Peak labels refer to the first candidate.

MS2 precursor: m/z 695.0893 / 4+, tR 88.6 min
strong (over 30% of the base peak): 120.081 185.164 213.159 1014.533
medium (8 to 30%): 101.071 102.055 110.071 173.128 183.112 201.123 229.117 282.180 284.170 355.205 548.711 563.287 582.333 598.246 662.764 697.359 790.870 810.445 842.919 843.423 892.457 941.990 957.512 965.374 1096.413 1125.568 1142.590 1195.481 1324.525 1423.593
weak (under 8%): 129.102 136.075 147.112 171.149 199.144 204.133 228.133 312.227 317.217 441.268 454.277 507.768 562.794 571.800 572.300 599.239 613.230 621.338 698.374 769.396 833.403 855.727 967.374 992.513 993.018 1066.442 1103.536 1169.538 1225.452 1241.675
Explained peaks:
101.071 immonium Q
102.055 immonium E
110.071 immonium H
120.081 immonium F
129.102 y1-H2O
147.112 y1
171.149 int. VV-CO
185.164 a2
199.144 int. VV
201.123 int. VE-CO
213.159 b2
228.133 int. VQ
229.117 int. VE
284.170 y2
312.227 b3
355.205 y3
441.268 b4
454.277 y4
507.768 y9 2+
562.794 y10-H2O 2+
563.287 y10-NH3 2+
571.800 y10 2+
572.300 y10 2+ iso1
582.333 y5
621.338 y11 2+
697.359 y6
810.445 y7
855.727 y22 3+
957.512 y8
1014.533 y9
1125.568 y10-NH3
1142.590 y10
First choice: LVVEMGGRC[Carbamidomethyl]EFEEVQGFLDQVAHK
Chance of being right: 99%
Mass error: -1.1 ppm
Share of listed intensity explained: 67%
Bond coverage: 14 of 23
Order not fixed by the main ion series: L1-V2, M5-E13

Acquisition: Sample origin: Homo sapiens. Sample details: extract: whole proteome; method: triplex SILAC (light/medium/heavy), basic reversed-phase fractionation, Q Exactive; silac mix: light lenalidomide 1 uM, medium lenalidomide 10 uM, heavy DMSO; fraction: 15. Cleavage enzyme: trypsin. Frag. method: HCD.